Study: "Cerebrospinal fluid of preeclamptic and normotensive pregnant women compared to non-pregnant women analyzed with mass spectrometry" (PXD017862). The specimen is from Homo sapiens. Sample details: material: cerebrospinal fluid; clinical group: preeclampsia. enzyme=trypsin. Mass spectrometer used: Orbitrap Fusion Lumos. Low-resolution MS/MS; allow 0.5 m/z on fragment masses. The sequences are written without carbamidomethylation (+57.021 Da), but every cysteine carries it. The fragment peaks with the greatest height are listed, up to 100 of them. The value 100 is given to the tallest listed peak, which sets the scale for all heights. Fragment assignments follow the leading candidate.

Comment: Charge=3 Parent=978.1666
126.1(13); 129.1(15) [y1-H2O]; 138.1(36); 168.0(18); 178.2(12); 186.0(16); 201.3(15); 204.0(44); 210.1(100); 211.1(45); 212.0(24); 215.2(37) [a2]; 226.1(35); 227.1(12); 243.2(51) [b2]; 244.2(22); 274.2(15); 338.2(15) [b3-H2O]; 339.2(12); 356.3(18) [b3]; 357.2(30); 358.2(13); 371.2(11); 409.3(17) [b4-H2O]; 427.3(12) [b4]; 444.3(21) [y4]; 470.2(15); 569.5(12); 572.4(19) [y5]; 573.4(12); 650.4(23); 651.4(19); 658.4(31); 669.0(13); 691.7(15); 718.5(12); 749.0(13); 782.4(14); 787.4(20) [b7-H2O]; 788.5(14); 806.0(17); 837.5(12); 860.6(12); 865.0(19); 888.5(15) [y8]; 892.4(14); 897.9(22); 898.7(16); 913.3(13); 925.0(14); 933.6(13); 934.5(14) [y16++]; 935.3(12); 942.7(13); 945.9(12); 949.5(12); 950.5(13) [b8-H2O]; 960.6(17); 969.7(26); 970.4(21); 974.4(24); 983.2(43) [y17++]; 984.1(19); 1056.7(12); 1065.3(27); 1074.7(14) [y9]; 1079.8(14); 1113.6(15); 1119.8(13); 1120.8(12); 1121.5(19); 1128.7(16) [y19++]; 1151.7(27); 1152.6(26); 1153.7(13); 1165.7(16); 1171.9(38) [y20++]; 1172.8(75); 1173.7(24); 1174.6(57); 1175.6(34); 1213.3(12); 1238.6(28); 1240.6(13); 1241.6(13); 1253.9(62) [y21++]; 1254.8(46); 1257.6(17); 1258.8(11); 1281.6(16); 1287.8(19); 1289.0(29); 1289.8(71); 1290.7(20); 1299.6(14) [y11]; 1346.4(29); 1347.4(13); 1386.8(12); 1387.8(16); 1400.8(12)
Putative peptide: ELIAYSQYPRPSDIPQWNSDKPSLK
Certainty: confident, 99%
Alternatives: none in contention
Molecular formula: C133H202N34O41
Monoisotopic mass: 2931.4767 Da
Error: +0.4 ppm
Intensity explained: 21%
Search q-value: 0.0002
Protein: Iduronate 2-sulfatase (IDS, P22304)
Taxon: Homo sapiens